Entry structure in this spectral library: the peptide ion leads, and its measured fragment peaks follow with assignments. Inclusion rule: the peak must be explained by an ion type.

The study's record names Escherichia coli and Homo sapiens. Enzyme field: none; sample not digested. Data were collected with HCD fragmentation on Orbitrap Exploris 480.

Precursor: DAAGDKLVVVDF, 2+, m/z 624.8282
120.081/820 = Imm-F
159.077/502 = a2
166.086/999 = y1
187.071/458 = b2
258.109/87 = b3
263.104/169 = y2-18
281.113/911 = y2
301.150/67 = int GDK
314.170/97 = int VVD
430.154/91 = b5
440.325/80 = int KLVV
558.250/130 = b6
653.325/165 = b7-18
671.336/431 = b7
742.414/103 = a8
770.405/968 = b8
802.467/175 = y7-17
841.478/88 = a9
869.474/765 = b9
968.539/175 = b10
1083.563/121 = b11
How sure: firm